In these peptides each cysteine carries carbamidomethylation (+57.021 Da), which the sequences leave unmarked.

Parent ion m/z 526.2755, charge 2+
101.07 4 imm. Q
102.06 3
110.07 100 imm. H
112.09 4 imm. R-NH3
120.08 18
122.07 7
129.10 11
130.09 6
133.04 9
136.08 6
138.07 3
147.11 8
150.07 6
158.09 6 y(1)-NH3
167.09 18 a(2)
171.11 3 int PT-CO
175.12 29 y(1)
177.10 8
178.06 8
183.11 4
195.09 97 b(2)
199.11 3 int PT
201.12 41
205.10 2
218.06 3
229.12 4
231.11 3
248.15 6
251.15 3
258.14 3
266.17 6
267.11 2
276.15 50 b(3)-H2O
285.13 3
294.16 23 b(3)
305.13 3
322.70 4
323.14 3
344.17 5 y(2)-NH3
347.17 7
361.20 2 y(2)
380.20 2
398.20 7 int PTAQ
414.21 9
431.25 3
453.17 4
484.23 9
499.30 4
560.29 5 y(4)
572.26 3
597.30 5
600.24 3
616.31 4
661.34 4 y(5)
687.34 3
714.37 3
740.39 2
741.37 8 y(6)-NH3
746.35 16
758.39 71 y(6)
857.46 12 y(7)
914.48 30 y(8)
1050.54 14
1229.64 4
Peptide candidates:
1. HGVPTAQWR	99%
Formula: C47H70N16O12
Precursor mass error: +0.5 ppm
Intensity explained: 63%
Bond coverage: 7 of 8
Source protein: Trifunctional purine biosynthetic protein adenosine-3 (Gart, A6JLG8)
Observed mass: 1050.536 Da

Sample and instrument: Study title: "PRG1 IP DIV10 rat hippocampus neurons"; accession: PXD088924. Sample from Rattus norvegicus. The sample: material: primary hippocampal neurons, immunoprecipitate; time: 10 days in vitro. Proteins were digested with trypsin. MS instrument: Q Exactive HF-X. Multiply charged fragments may be listed at their singly charged m/z, since the data were charge-deconvoluted.